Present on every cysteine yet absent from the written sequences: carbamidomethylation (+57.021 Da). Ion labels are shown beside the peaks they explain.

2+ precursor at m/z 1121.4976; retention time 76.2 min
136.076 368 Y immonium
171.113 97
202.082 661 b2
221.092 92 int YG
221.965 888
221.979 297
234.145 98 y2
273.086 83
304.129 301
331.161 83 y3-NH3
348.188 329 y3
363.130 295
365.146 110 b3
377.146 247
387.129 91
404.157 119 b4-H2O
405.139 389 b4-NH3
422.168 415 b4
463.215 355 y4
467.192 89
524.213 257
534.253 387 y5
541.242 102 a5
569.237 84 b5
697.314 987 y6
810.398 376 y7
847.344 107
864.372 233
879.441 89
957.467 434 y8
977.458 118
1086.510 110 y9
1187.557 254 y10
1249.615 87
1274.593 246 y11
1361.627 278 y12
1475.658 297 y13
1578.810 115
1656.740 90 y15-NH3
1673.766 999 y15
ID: SNYGFPTNSSTEFIYADNSK
ID confidence: near certain, 99%
Alternative assignments: n/a
Mods: none | Elemental formula: C99H140N24O36 | Theoretical neutral mass: 2240.9862 Da | Bonds covered: 16 of 19 | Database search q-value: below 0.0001 | Protein: methionine S-methyltransferase (KK1_017818, A0A151T856) | Organism: Cajanus cajan

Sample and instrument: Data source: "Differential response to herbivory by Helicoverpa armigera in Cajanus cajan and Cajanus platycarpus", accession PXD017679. In terms of species, the sample is from Cajanus cajan. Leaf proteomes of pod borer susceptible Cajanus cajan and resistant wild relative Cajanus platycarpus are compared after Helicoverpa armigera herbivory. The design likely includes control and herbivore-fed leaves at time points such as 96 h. Experimental condition: material: leaf. Digest: trypsin. Measured on Q Exactive HF.